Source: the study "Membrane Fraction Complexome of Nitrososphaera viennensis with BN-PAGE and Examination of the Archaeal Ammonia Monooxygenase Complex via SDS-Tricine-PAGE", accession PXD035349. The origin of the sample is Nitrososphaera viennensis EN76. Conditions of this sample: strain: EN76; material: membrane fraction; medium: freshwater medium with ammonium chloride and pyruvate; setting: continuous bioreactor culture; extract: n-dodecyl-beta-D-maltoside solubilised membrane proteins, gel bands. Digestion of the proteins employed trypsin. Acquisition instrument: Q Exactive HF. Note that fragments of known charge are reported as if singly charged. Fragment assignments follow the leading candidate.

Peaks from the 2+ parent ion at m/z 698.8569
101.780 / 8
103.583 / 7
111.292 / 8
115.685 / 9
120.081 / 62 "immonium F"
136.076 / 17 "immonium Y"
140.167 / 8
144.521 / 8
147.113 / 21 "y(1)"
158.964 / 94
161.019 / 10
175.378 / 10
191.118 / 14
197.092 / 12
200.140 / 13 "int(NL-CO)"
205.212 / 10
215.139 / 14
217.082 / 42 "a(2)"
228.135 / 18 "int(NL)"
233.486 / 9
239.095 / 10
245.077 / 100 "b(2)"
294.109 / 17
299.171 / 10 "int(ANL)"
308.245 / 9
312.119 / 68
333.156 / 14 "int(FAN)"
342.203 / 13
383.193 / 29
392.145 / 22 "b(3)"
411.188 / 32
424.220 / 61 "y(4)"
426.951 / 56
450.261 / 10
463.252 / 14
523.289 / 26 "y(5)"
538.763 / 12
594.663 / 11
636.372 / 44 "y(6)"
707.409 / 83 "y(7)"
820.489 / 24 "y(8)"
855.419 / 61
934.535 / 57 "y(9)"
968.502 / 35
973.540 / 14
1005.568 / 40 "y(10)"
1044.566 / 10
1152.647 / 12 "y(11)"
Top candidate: DEFANLALVGGYK
Reliability: 99%
Chemical formula: C64H97N15O20
Precursor mass error: -3.0 ppm
Protein match: Multifunctional fusion protein (rpoA, A0A060HJ87)
Observed mass: 1395.699 Da
Residues whose order the peaks leave open: D1-E2, G10-Y12